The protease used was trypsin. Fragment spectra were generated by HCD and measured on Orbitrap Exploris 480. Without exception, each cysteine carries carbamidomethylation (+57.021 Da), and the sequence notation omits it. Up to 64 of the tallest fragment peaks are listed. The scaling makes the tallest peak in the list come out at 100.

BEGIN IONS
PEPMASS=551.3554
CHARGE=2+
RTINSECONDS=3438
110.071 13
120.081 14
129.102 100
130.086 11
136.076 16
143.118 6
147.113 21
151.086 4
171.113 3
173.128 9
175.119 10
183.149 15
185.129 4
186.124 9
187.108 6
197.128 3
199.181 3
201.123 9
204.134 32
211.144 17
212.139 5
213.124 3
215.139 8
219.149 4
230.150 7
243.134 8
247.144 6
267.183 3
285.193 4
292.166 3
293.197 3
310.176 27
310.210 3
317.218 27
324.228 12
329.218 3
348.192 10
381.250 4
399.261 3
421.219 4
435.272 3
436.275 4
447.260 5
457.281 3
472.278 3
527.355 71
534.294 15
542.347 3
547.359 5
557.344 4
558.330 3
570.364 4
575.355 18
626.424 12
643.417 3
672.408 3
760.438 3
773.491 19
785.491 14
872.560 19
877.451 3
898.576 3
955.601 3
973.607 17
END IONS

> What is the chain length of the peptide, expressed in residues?
It contains 10 residues.

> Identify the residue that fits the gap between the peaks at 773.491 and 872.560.
Measured gap 99.069 versus residue mass 99.068: a match to valine (V).

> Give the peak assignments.
120.081: immonium F; 129.102: y1-18; 130.086: y1-17; 143.118: internal-IG-28; 147.113: y1; 171.113: internal-IG; 173.128: internal-TV-28; 183.149: internal-PI-28; 186.124: y2-18; 187.108: y2-17; 197.128: internal-VP; 201.123: internal-TV; 204.134: y2; 211.144: internal-PI; 212.139: b2-18; 213.124: b2-17; 219.149: internal-VF-28; 230.150: b2; 247.144: internal-VF; 310.210: internal-VPI; 317.218: y3; 324.228: internal-PII; 329.218: b3; 348.192: internal-TVF; 381.250: internal-PIIG; 447.260: internal-TVFV; 457.281: internal-FVPI; 527.355: y5; 542.347: parent-18^2; 547.359: a5; 557.344: b5-18; 558.330: b5-17; 575.355: b5; 626.424: y6; 672.408: b6; 773.491: y7; 785.491: b7; 872.560: y8; 898.576: b8; 955.601: b9; 973.607: y9

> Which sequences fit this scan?
- KTVFVPIIGK: confident, 99%

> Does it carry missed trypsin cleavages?
1; cleavage was missed after K1.

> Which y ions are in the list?
y1, y2, y3, y5, y6, y7, y8 and y9.

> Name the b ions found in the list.
b2, b3, b5, b6, b7, b8 and b9.

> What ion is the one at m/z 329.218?
The ion observed at m/z 329.218 is b3. It represents the first 3 residues (KTV), charge 1+.